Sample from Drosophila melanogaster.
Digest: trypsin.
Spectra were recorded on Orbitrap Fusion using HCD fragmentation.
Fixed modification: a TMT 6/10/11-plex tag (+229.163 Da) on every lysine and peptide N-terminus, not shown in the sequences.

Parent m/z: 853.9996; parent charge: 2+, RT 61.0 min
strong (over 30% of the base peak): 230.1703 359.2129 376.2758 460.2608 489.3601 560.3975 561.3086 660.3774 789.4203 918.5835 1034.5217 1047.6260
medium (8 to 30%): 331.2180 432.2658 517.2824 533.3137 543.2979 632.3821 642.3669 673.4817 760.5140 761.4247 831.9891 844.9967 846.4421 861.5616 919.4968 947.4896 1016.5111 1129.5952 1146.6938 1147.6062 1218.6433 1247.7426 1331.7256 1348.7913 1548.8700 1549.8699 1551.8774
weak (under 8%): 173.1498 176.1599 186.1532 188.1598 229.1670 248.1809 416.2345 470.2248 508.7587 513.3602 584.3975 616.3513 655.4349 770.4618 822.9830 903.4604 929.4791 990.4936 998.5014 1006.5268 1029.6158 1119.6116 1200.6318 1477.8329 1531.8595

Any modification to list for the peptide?
None to report.

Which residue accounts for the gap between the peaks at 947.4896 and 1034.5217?
The difference is 87.0321, which corresponds to serine (S), residue mass 87.0320.

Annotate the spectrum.
y1+ +K = 376.2758, y2+ +L = 489.3601, y3+ +A = 560.3975, y4+ +I = 673.4817, y5+ +S = 760.5140, y6+ +T = 861.5616, y7+ +G = 918.5835, y8+ +E = 1047.6260, y9+ +V = 1146.6938, y10+ +T = 1247.7426, y11+ +T = 1348.7913, b1+ +E = 359.2129, b2+ +T = 460.2608, b3+ +T = 561.3086, b4+ +V = 660.3774, b5+ +E = 789.4203, b6+ +G = 846.4421, b7+ +T = 947.4896, b8+ +S = 1034.5217, b9+ +I = 1147.6062, b10+ +A = 1218.6433, b11+ +L = 1331.7256, y8-H2O+ = 1029.6158, b3-H2O+ = 543.2979, b4-H2O+ = 642.3669, b7-H2O+ = 929.4791, b8-H2O+ = 1016.5111, b9-H2O+ = 1129.5952, b10-H2O+ = 1200.6318, a1+ = 331.2180, a2+ = 432.2658, a3+ = 533.3137, a4+ = 632.3821, a5+ = 761.4247, a7+ = 919.4968, a8+ = 1006.5268, a9+ = 1119.6116, parent-H2O++ = 844.9967, cleaved tag = 230.1703

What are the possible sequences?
1. ETTVEGTSIALK, very high

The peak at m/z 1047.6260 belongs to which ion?
You are looking at y8+ at m/z 1047.6260, which corresponds to the last 8 residues (EGTSIALK), charge 1+.